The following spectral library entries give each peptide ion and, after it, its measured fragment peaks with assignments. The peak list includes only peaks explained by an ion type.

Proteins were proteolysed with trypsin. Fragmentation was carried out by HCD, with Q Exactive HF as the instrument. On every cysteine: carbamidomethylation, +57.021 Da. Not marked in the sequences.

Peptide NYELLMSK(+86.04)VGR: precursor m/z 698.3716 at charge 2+
[157.10 2] (internal VG)
[175.12 10] (y1)
[215.14 3] (internal EL-CO)
[232.14 21] (y2)
[243.13 5] (internal EL)
[250.12 69] (a2)
[261.09 13] (b2-NH3)
[265.12 3] (internal YE-CO)
[278.11 62] (b2)
[293.11 7] (internal YE)
[331.21 14] (y3)
[389.15 4] (b3-H2O)
[390.13 8] (b3-NH3)
[406.20 7] (internal YEL)
[407.16 64] (b3)
[502.23 3] (b4-H2O)
[503.21 8] (b4-NH3)
[520.24 24] (b4)
[545.34 15] (y4)
[605.33 3] (a5)
[616.30 4] (b5-NH3)
[632.37 56] (y5)
[633.32 8] (b5)
[745.40 2] (y6-H2O)
[763.41 100] (y6)
[876.50 89] (y7)
[989.58 62] (y8)
[1100.62 5] (y9-H2O)
[1118.62 63] (y9)
Match confidence: fairly confident

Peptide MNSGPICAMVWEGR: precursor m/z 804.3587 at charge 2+
[159.09 10] (W immonium)
[175.12 13] (y1)
[183.15 25] (internal PI-CO)
[202.08 7] (internal NS)
[211.14 8] (internal PI)
[229.06 8] (b2-NH3)
[232.14 36] (y2)
[242.11 7] (internal SGP)
[246.09 31] (b2)
[316.10 5] (b3-NH3)
[333.12 11] (b3)
[355.20 5] (internal SGPI)
[361.18 25] (y3)
[547.26 54] (y4)
[609.79 25] (y10^2+)
[638.30 9] (y11^2+)
[646.33 30] (y5)
[777.37 36] (y6)
[848.41 53] (y7)
[1008.44 100] (y8)
[1121.52 15] (y9)
[1218.57 47] (y10)
[1275.60 26] (y11)
[1362.63 31] (y12)
[1476.68 6] (y13)
Match confidence: confident

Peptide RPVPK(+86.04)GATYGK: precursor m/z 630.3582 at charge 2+
[186.12 23] (y2-H2O)
[204.13 100] (y2)
[254.16 20] (b2)
[353.23 46] (b3)
[367.20 46] (y3)
[468.24 20] (y4)
[596.30 15] (y6)
[621.35 41] (parent-H2O^2+)
[621.85 48] (parent-H2O^2+ M+1)
[664.41 17] (b5)
[792.47 36] (b7)
[875.51 19] (b8-H2O)
[893.52 62] (b8)
[907.49 27] (y8)
[1028.59 22] (a9)
[1056.58 56] (b9)
[1113.60 55] (b10)
Match confidence: fairly confident